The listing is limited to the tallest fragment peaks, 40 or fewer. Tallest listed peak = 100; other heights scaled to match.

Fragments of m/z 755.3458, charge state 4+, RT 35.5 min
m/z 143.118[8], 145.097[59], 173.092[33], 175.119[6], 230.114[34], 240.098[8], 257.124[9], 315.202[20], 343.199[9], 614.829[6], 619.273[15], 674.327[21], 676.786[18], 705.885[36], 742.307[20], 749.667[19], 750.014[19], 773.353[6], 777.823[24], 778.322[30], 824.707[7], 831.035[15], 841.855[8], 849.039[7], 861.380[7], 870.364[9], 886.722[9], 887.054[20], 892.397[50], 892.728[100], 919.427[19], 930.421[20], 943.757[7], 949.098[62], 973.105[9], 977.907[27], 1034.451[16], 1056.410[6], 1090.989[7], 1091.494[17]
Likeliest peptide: TAGINADGHLINTGQAMDSSDNSERTGER at M+1, probability 70%; else TAGIN[+0.9840]ADGHLINTGQAMDSSDNSERTGER, probability 20%
Either deamidation, or the instrument picked a heavier isotope.
Organism: Homo sapiens; Precursor neutral mass: 3017.354 Da (M+1 peak)
Peak labels (top candidate):
y25+++ iso1: 892.728
y27+++: 949.098
a2: 145.097
y25+++: 892.397
b3: 230.114
b2: 173.092
y14++ iso1: 778.322
y18++: 977.907
y14++: 777.823
y13++: 742.307
a4: 315.202
y12++: 676.786
y20++ iso1: 1091.494
y19++: 1034.451
y11++: 619.273
y16++: 870.364
b4: 343.199
int(GQA): 257.124
y15++: 841.855
y20++: 1090.989
y1: 175.119
y21+++: 773.353

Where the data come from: Biological source: Homo sapiens. The sample: strain: U2OS; material: cells; method: Q Exactive HF; fraction: F2. Spectra were acquired by HCD fragmentation.